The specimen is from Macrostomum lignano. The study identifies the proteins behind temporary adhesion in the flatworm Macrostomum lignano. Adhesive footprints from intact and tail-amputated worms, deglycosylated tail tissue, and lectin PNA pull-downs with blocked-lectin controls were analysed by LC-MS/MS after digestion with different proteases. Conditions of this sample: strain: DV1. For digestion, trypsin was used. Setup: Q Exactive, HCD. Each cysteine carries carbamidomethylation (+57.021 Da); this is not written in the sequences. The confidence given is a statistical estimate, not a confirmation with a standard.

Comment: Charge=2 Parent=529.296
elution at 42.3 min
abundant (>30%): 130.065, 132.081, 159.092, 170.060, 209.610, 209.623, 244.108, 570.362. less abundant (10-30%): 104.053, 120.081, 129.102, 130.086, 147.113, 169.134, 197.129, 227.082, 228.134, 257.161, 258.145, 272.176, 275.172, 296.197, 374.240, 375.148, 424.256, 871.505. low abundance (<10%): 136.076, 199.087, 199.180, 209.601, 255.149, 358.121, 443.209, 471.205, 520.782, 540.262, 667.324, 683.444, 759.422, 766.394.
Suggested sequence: WGMLPVVQK (near certain)
Modified residues: none; Calculated mass: 1056.5790 Da; Intensity explained: 59%; Backbone bonds with an ion: 7 of 8; Order not fixed by the main ion series: P5-V6
Labelled peaks: imm. M 104.053 | y1-H2O+ 129.102 | y1-NH3+ 130.086 | y1+ 147.113 | imm. W 159.092 | internal-PV-CO 169.134 | internal-PV 197.129 | internal-VQ 228.134 | b2+ 244.108 | y2-H2O+ 257.161 | y2-NH3+ 258.145 | y2+ 275.172 | internal-PVV 296.197 | y3+ 374.240 | b3+ 375.148 | internal-PVVQ 424.256 | parent-NH3++ 520.782 | y5+ 570.362 | y6+ 683.444 | y8+ 871.505